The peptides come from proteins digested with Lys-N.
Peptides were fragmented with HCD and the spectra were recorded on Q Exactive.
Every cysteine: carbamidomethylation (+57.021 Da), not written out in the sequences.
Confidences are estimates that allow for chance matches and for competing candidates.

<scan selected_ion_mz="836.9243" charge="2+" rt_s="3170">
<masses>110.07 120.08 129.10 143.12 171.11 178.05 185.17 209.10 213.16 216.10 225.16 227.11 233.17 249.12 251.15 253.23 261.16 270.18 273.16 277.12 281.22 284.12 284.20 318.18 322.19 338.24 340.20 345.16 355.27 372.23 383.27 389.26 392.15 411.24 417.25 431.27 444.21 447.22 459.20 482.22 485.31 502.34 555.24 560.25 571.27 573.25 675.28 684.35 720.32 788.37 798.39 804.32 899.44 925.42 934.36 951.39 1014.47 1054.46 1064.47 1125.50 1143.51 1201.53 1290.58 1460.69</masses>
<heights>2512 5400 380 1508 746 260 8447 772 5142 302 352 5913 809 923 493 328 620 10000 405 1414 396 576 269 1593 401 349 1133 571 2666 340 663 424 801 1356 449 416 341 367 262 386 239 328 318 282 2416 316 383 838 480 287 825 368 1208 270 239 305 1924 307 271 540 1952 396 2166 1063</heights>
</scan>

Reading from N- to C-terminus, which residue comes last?
Residue: alanine (A).

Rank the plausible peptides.
1) LVGLFEDTNLCAIHA 0.99

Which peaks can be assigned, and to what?
227.11 is y2, 340.20 is y3, 411.24 is y4, 571.27 is y5, 684.35 is y6, 798.39 is y7, 899.44 is y8, 1014.47 is y9, 1143.51 is y10, 1290.58 is y11, 1460.69 is y13, 213.16 is b2, 270.18 is b3, 383.27 is b4, 209.10 is y2-H2O, 322.19 is y3-H2O, 1125.50 is y10-H2O, 185.17 is a2, 355.27 is a4, 143.12 is int GL-CO, 171.11 is int GL, 216.10 is int TN, 233.17 is int LF-CO, 249.12 is int FE-CO, 251.15 is int IH, 261.16 is int LF, 277.12 is int FE, 318.18 is int GLF, 345.16 is int LCA, 392.15 is int FED, 417.25 is int VGLF, 444.21 is int DTNL, 447.22 is int GLFE, 459.20 is int NLCA, 482.22 is int CAIH, 110.07 is immonium H, 120.08 is immonium F

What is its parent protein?
Histone H3 (BOX15_Mlig007297g1, A0A267ER72), residues 115 to 129 (not unique: other genes encoding it, 3).